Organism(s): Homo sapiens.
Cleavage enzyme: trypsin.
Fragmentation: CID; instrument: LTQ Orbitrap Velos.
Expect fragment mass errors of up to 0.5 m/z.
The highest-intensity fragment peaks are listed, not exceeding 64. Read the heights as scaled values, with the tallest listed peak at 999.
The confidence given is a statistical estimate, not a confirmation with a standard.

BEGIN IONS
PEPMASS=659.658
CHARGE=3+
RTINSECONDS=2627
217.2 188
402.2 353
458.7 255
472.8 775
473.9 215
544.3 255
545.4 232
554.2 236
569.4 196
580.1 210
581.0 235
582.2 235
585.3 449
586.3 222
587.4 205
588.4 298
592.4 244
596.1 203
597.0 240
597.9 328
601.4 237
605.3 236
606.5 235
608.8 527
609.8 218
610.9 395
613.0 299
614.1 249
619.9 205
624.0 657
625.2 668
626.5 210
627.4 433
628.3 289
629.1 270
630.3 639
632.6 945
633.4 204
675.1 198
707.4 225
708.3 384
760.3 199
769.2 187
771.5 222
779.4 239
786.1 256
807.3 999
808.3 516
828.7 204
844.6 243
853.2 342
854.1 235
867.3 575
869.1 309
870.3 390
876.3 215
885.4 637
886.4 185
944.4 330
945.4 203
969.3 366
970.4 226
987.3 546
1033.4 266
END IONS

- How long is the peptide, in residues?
  The peptide is 17 residues long.

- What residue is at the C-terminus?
  Lysine (K)

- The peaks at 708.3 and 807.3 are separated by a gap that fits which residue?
  The spacing of 99.0 matches valine (V), whose residue mass is 99.1.

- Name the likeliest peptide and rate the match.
  #1 R[Label:13C(6)]GQTC[Carbamidomethyl]VVHYTGM[Oxidation]LEDGK[Label:2H(4)]: 99%

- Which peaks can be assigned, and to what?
  y7 (769.2), y8 +T (870.3), y9 +Y (1033.4), b6 (708.3), b7 +V (807.3), b8 +H (944.4), b8^2+ (472.8), b9^2+ +Y (554.2), b15^2+ (885.4), b15-H2O^2+ (876.3), b7 isotope (808.3), b8 isotope (945.4)

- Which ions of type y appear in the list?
  y7, y8 and y9.

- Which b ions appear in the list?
  b6, b7, b8, b9 and b15.